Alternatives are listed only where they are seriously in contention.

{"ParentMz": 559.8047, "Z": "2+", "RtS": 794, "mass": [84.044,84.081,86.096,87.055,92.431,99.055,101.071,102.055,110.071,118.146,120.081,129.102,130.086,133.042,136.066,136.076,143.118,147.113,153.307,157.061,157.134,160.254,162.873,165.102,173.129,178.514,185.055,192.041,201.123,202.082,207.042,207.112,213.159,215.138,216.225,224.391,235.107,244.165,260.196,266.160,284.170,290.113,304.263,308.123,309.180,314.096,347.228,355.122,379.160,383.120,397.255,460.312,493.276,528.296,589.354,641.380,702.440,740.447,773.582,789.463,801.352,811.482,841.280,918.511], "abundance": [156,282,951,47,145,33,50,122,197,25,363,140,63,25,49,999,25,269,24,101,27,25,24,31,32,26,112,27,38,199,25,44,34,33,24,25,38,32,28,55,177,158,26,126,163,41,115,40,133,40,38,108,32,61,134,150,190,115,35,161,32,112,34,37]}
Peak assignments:
K-NH3 immonium 84.081
L/I immonium 86.096
H immonium 110.071
y1-H2O 129.102
y1-NH3 130.086
Y immonium 136.076
y1 147.113
int(YA-CO) 207.112
int(VL) 213.159
int(YA) 235.107
y2-H2O 266.160
y2 284.170
b3-H2O 290.113
b3 308.123
b4 379.160
y3 397.255
y4 528.296
y5 641.380
y6 740.447
y7 811.482
Shortlist: {"GSYAVLMLHK": "99%"}
Chemical formula: C51H83N13O13S
Intensity explained: 58%
Cleavages seen: 7 of 9
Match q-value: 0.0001
Measured neutral mass: 1117.595 Da

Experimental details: Conditions of this sample: organism: Helicobacter pylori. Protease for the digest: trypsin.